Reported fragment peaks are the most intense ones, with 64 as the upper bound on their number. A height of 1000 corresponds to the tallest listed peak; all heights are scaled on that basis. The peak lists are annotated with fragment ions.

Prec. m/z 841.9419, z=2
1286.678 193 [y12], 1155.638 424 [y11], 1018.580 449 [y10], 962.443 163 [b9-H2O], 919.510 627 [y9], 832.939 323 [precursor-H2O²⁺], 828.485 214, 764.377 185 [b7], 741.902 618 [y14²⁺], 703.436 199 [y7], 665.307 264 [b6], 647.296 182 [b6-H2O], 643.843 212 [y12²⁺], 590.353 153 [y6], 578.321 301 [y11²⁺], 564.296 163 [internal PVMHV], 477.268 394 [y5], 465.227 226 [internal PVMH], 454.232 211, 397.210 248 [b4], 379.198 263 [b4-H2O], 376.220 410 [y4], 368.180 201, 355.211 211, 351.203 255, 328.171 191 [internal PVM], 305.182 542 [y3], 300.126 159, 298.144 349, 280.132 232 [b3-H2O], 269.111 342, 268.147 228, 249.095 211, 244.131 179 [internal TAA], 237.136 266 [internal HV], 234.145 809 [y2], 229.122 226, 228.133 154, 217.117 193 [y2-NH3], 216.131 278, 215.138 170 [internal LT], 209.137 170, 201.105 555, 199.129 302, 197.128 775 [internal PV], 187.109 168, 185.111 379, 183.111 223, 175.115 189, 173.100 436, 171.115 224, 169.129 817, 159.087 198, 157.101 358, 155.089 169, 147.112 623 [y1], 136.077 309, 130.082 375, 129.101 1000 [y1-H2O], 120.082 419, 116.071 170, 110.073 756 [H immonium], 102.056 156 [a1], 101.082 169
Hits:
* EAPVMHVTDLLTAASK [99%]
Formula: C73H123N19O24S
Monoisotopic mass: 1681.8709 Da
Precursor error: -1.0 ppm
Cleavages seen: 12 of 15
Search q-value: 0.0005
Measured neutral mass: 1681.869 Da

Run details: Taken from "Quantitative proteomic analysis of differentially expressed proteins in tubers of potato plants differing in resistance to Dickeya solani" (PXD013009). This sample is of Solanum tuberosum origin. Experimental condition: material: tuber tissue. Protein digestion was performed with trypsin. Source instrument: Q Exactive.